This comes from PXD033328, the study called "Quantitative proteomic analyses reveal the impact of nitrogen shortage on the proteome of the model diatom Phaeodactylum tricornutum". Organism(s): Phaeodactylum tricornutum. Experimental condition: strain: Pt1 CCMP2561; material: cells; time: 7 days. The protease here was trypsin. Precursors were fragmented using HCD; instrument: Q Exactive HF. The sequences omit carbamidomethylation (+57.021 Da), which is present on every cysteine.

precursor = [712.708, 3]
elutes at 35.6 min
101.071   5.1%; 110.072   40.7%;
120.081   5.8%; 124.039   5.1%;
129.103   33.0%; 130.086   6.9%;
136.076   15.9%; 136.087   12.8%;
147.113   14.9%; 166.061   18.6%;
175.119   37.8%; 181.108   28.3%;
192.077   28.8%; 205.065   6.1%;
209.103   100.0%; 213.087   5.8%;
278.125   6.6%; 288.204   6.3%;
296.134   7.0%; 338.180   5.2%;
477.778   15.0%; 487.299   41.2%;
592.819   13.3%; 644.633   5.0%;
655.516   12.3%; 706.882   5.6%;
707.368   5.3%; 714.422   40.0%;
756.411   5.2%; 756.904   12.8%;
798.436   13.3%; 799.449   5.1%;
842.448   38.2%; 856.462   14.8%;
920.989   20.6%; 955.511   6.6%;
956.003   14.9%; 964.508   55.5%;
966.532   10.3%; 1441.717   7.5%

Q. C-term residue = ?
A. Arginine (R)

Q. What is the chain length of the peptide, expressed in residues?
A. Length: 20 residues.

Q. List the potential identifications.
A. AHSESIVVETERPVDVAAAR
Certainty: high, 99%
Alternatives: none

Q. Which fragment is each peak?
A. 110.07 -> imm. H | 175.12 -> y1 | 181.11 -> a2 | 209.10 -> b2 | 278.13 -> b3-18 | 296.13 -> b3 | 477.78 -> y9^2 | 487.30 -> y5 | 592.82 -> y11^2 | 706.88 -> y13^2 | 756.41 -> y14^2 | 798.44 -> y8 | 856.46 -> y16^2 | 920.99 -> y17^2 | 955.51 -> y18-18^2 | 956.00 -> y18-17^2 | 964.51 -> y18^2

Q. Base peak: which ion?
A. m/z 209.103 is identified as b2, representing the first 2 residues (AH), charge 1+.

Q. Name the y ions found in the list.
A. y1, y5, y8, y9, y11, y13, y14, y16, y17 and y18.

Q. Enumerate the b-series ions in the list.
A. b2 and b3.